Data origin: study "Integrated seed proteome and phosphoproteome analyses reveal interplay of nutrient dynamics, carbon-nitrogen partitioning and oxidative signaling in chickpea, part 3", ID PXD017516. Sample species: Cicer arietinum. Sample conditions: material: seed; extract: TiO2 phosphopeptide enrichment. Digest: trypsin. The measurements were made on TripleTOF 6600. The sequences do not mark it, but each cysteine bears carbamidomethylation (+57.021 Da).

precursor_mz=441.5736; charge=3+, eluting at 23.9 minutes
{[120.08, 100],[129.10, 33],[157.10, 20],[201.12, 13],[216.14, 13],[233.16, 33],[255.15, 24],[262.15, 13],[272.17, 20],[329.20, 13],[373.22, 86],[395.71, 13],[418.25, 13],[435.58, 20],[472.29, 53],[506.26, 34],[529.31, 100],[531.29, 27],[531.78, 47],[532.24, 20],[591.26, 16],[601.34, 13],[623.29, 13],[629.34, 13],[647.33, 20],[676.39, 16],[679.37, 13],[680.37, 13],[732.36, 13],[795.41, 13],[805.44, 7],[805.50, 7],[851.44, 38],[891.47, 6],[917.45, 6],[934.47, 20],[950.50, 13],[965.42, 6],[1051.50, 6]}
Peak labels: F immonium 120.08, internal-VT 201.12, a(2) 233.16, y(2)-NH3 255.15, y(2) 272.17, y(3) 373.22, precursor-H2O+++ 435.58, y(4) 472.29, y(5) 529.31, y(9)++ 531.78, b(5)-H2O 629.34, b(5) 647.33, y(6) 676.39, y(7) 805.44, b(7) 851.44, y(8)-NH3 917.45, y(8) 934.47, b(8) 950.50
Sequence: FIKEEFGVTPR [0.65] or FLKEEFGVTPR [0.35]
The sequence fits with Ile and with Leu.
Observed mass: 1321.699 Da